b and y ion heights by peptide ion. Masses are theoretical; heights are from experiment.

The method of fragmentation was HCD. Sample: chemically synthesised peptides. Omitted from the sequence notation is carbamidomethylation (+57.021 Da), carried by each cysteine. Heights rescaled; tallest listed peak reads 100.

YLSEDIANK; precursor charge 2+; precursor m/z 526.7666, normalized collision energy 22
261.156(2) [y2],277.155(45) [b2],332.193(3) [y3],364.187(4) [b3]
388.693(2) [y7++],445.277(2) [y4],560.304(4) [y5],689.346(6) [y6]
776.378(100) [y7],889.463(7) [y8]

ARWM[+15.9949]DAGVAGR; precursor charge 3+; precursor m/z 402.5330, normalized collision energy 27
175.119(10) [y1],201.627(2) [y4++],228.146(6) [b2],232.140(10) [y2]
281.134(5) [b4++],303.178(65) [y3],338.647(12) [b5++],374.166(3) [b6++]
402.246(30) [y4],402.677(2) [b7++],414.225(3) [b3],459.267(100) [y5]
530.305(8) [y6],561.260(7) [b4],645.331(6) [y7],676.287(34) [b5]
747.324(4) [b6],804.346(19) [b7]

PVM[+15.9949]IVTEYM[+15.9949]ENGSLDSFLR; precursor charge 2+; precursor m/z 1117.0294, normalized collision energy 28
175.119(20) [y1],197.128(12) [b2],288.203(10) [y2],344.164(98) [b3]
435.271(7) [y3],457.248(100) [b4],522.303(35) [y4],556.316(85) [b5]
637.330(22) [y5],657.364(25) [b6],750.414(10) [y6],786.407(23) [b7]
837.446(19) [y7],894.468(24) [y8],949.470(15) [b8],1008.511(28) [y9]
1018.969(9) [y17++],1096.505(9) [b9],1137.553(27) [y10],1225.548(3) [b10]
1284.589(25) [y11],1339.591(3) [b11],1447.652(34) [y12],1576.695(16) [y13]
1677.742(27) [y14],1776.811(9) [y15]

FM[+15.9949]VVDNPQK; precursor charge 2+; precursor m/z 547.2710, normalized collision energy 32
147.113(8) [y1],275.171(3) [y2],295.111(67) [b2],372.224(52) [y3]
394.180(20) [b3],473.737(6) [y8++],486.267(26) [y4],493.248(3) [b4]
601.294(29) [y5],608.275(2) [b5],700.362(58) [y6],722.318(3) [b6]
799.431(100) [y7],946.466(7) [y8]

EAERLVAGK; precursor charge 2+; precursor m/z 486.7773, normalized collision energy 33
147.113(100) [y1],201.087(20) [b2],204.134(58) [y2],244.166(8) [y5++]
275.171(47) [y3],374.240(19) [y4],422.256(13) [y8++],487.324(45) [y5]
599.315(23) [b5],698.383(34) [b6],769.420(32) [b7],772.468(16) [y7]
826.442(42) [b8],843.505(13) [y8]